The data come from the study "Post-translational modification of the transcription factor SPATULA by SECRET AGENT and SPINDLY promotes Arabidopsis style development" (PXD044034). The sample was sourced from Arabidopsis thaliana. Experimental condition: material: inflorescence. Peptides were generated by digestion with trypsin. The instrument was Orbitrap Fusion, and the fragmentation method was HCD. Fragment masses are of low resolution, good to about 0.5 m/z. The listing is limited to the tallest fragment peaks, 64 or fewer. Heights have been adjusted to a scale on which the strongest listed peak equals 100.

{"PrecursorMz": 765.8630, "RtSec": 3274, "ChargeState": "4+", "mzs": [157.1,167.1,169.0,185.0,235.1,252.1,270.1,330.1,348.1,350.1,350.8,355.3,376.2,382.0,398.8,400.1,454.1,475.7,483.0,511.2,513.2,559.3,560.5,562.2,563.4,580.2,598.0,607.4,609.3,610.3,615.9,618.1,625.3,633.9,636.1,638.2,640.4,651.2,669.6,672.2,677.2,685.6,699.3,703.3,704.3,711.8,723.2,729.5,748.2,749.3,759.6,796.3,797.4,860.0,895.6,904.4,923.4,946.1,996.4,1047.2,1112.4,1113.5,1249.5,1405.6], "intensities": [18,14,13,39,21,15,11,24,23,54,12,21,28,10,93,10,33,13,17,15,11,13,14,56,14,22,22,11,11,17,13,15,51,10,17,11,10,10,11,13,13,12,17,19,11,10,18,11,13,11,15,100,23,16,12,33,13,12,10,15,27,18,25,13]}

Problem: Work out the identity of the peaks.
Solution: 157.1 -> a2 or y1-H2O, 167.1 -> b2-H2O, 185.0 -> b2, 330.1 -> b3-H2O, 348.1 -> b3, 350.1 -> y6++, 376.2 -> y3, 398.8 -> y7++, 511.2 -> b4, 562.2 -> y5, 580.2 -> b5-H2O, 625.3 -> y12++, 677.2 -> b6-H2O, 699.3 -> y6, 703.3 -> y14++, 748.2 -> b7-H2O, 796.3 -> y7, 797.4 -> y7 iso1, 860.0 -> y17++, 895.6 -> y18++, 946.1 -> y19++, 996.4 -> y20++, 1047.2 -> y21++ or b21++, 1112.4 -> y11, 1113.5 -> y11 iso1, 1249.5 -> y12, 1405.6 -> y14

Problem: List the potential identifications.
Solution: PSYYSPATTTTTASLIGVHGSGDPHADNSR
Reliability: very strong

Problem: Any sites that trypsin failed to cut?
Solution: None were missed.

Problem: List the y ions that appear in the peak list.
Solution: y3, y5, y6, y7, y11, y12, y14, y17, y18, y19 and y20.

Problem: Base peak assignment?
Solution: The ion y7 gives the peak at m/z 796.3; it corresponds to the last 7 residues (PHADNSR), charge 1+.

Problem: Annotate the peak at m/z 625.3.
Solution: The signal at m/z 625.3 is annotated y12++: the last 12 residues (HGSGDPHADNSR), charge 2+.